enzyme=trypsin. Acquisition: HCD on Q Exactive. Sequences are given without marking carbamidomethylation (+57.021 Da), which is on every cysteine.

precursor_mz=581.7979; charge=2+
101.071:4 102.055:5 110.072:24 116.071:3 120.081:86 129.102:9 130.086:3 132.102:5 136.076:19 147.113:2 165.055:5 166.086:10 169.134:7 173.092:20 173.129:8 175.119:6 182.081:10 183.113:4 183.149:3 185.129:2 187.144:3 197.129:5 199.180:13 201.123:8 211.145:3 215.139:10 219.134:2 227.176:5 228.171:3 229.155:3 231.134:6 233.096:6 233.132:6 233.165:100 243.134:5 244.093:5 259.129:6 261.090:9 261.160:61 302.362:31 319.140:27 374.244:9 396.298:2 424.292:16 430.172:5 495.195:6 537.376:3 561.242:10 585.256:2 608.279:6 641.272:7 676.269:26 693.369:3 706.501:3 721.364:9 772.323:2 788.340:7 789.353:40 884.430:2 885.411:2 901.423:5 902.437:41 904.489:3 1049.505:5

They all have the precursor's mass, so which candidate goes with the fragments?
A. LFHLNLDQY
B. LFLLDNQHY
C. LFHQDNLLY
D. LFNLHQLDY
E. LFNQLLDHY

B, i.e. LFLLDNQHY. Count of matched b and y ions: 4 for A, 9 for B, 4 for C, 4 for D and 5 for E.

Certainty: 99%
Marked peaks:
ion	m/z
immonium Q	101.071
immonium H	110.072
immonium F	120.081
immonium Y	136.076
y1	182.081
internal-LL-CO	199.180
internal-LL	227.176
a2	233.165
b2	261.160
y2	319.140
b3	374.244
y3-NH3	430.172
internal-DNQH	495.195
y4	561.242
y5	676.269
y6-NH3	772.323
y6	789.353
y7-H2O	884.430
y7-NH3	885.411
y7	902.437
y8	1049.505